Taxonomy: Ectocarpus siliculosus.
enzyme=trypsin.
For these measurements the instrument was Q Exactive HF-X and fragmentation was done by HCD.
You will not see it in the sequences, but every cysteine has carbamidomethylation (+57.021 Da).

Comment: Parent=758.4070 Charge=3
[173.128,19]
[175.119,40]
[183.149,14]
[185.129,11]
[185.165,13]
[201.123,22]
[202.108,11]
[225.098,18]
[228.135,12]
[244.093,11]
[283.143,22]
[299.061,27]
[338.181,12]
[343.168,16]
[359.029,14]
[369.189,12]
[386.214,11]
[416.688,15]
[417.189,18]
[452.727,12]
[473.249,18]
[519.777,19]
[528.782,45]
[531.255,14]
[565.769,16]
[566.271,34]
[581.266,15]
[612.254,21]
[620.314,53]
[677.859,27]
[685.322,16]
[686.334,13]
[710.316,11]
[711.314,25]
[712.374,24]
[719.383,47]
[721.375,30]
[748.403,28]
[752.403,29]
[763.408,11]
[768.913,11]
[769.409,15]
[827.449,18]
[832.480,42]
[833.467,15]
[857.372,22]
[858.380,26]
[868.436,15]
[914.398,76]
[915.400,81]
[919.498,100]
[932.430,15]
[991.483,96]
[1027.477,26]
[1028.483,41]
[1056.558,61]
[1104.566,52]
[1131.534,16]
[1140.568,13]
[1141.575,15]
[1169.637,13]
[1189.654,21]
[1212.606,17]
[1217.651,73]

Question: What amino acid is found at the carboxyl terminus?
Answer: It is arginine (R).

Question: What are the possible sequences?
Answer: RLYSLDAGDIIHSLVFSPNR, firm, 99%

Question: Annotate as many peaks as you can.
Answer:
173.128: internal SL-CO
175.119: y_1
201.123: internal SL
244.093: internal DAG
369.189: y_3-NH3
386.214: y_3
473.249: y_4
519.777: y_9-H2O²⁺
528.782: y_9²⁺
620.314: y_5
677.859: b_12²⁺
712.374: b_13-H2O²⁺
719.383: y_6
721.375: b_13²⁺
748.403: b_6
752.403: precursor-H2O³⁺
763.408: y_14²⁺
768.913: b_14-H2O²⁺
769.409: b_14-NH3²⁺
827.449: b_15²⁺
919.498: y_8
991.483: b_9
1056.558: y_9
1104.566: b_10
1169.637: y_10
1189.654: a_11
1217.651: b_11
Likely also present: HSISLM[Oxidation]M[Oxidation]VQALLGFEYNER (3+, m/z 757.37): b_2 225.098, b_3 338.181, y_4 581.266, y_6 857.372, y_7 914.398, y_8 1027.477, y_9 1140.568